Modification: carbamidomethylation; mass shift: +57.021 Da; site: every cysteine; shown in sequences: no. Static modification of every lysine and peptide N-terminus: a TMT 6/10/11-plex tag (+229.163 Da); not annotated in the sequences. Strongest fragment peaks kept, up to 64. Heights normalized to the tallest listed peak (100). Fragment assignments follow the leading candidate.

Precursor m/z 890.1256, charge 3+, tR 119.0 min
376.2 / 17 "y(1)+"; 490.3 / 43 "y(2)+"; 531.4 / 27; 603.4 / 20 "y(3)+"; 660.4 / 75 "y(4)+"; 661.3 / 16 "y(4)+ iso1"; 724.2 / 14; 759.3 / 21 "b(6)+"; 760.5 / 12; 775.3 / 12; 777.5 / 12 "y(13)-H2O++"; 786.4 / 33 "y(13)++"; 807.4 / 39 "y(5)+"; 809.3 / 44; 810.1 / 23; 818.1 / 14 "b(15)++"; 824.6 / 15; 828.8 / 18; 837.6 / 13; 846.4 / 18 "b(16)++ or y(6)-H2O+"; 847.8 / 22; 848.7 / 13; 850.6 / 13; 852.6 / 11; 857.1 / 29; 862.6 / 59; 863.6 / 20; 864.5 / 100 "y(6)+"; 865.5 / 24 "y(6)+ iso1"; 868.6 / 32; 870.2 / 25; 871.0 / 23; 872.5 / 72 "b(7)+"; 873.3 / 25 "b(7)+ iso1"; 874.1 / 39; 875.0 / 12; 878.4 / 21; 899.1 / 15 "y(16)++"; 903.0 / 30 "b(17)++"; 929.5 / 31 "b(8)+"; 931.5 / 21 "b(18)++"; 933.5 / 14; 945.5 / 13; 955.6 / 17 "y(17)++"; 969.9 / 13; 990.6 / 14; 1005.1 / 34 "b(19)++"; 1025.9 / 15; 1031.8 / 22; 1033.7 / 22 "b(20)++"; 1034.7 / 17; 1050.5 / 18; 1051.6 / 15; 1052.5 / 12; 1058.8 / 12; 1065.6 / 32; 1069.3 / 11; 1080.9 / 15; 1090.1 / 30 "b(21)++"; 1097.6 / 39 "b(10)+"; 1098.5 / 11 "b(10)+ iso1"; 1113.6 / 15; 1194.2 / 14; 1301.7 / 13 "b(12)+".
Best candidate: GIGMGNIGPAGM[Oxidation]GM[Oxidation]EGIGFGINK (fair); else GIGM[Oxidation]GNIGPAGMGM[Oxidation]EGIGFGINK (speculative)
The peaks do not settle the modification site.
Protein match: Heterogeneous nuclear ribonucleoprotein M (HNRNPM, P52272)
Residues: 323-345
Precursor neutral mass: 2667.355 Da

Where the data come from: The sample was taken from Homo sapiens. Chemoproteomic target identification for a tau-aggregate clearing compound: SH-SY5Y cells were treated with photoaffinity/alkyne probe compounds with or without excess competitor compound, and probe-labelled proteins were enriched and quantified by TMT multiplexing. The study aims to find the protein targets (e.g. ER thioredoxin-domain proteins) that mediate tau aggregate clearance. Sample conditions: strain: SH-SY5Y; material: cell lysate; extract: streptavidin enrichment of probe-labelled proteins. The protease here was trypsin. Instrument: Orbitrap Fusion Lumos; fragmentation: CID. MS2 resolution: low (0.5 m/z tolerance).